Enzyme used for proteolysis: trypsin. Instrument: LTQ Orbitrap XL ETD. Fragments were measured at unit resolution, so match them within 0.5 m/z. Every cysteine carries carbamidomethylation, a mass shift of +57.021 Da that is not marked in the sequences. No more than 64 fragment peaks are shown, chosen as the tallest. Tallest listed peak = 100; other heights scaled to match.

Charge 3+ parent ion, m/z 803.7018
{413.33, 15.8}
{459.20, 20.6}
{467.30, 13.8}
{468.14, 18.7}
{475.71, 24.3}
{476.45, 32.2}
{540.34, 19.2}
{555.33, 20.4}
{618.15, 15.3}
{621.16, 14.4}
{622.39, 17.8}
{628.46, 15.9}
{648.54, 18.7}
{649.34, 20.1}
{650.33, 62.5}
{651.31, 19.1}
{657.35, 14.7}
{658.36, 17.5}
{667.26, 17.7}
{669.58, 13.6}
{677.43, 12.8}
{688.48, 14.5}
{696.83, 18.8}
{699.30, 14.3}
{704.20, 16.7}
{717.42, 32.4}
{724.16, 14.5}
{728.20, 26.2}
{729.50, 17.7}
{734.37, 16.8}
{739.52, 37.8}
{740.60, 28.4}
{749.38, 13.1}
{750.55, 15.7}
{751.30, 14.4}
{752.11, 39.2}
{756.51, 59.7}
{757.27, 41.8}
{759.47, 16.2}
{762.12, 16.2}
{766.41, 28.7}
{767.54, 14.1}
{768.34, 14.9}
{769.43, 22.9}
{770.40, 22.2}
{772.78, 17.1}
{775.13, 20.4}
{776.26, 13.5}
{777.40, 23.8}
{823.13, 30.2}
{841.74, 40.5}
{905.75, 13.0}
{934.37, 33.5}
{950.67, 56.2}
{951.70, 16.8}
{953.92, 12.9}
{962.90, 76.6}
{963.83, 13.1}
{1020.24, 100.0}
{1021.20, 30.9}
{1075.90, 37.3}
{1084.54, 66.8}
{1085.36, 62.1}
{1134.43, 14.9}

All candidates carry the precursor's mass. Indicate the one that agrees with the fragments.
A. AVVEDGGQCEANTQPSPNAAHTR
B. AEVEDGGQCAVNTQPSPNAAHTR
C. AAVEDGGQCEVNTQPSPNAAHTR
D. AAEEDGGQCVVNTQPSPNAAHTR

C (AAVEDGGQCEVNTQPSPNAAHTR). The number of matched b and y ions is 8 for A, 8 for B, 15 for C and 8 for D.

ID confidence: 99%
Peak labels: [(413.33, "y3"), (468.14, "b5-H2O"), (555.33, "y5"), (696.83, "y13^2"), (728.20, "b8"), (749.38, "y7-NH3"), (756.51, "y21^3"), (766.41, "y7"), (767.54, "y7 M+1"), (841.74, "y15^2"), (905.75, "y16^2"), (934.37, "y17^2"), (950.67, "y9"), (951.70, "y9 M+1"), (962.90, "y18^2"), (1020.24, "y19^2"), (1084.54, "y20^2")]